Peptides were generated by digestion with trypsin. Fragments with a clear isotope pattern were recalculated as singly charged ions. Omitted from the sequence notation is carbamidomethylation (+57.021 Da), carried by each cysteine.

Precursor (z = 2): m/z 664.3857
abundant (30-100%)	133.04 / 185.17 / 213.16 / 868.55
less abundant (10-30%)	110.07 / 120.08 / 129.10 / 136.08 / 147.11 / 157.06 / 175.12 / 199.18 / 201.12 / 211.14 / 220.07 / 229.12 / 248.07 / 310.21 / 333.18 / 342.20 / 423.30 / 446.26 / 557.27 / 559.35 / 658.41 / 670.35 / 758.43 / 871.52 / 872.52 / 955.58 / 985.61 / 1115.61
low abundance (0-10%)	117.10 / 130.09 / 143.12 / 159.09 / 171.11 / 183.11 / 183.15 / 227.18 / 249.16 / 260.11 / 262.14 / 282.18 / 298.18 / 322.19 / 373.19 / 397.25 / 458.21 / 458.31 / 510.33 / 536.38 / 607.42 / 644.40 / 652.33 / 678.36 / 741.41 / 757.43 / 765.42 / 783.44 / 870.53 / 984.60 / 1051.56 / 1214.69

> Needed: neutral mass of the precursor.
With 1.00728 as the proton mass, (m/z − 1.00728) × 2 = 1326.757 Da.

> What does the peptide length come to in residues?
A total of 12 residues.

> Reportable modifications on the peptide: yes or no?
No modification to report.

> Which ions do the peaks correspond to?
  129.10 y1-H2O+
  130.09 y1-NH3+
  133.04 C(cam) immonium
  147.11 y1+
  183.15 int PL-CO
  185.17 a2+
  199.18 int LL-CO
  211.14 int PL
  213.16 b2+
  220.07 int CS-CO
  227.18 int LL
  248.07 int CS
  260.11 int VC
  262.14 y2+
  298.18 int SPL
  310.21 int PLV
  333.18 y3+
  373.19 b3+
  397.25 int SPLV
  423.30 int PLVL
  446.26 y4+
  458.21 int CSPL
  536.38 int PLVLL
  557.27 b5+
  559.35 y5+
  607.42 int PLVLLA
  658.41 y6+
  670.35 b6+
  868.55 y8+
  955.58 y9+
  1115.61 y10+

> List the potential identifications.
IVCSPLVLLADK [99%]

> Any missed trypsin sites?
There are none.

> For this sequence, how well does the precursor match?
Referenced to the computed m/z of 664.3863, the error is -0.9 ppm.

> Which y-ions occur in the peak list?
y1, y2, y3, y4, y5, y6, y8, y9 and y10.

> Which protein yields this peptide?
Tyrosine-protein phosphatase non-receptor type 23 (LOC118273550, A0A9R0EMW0, Spodoptera frugiperda), residues 1731 to 1742; the same sequence is also encoded elsewhere (other genes: 3).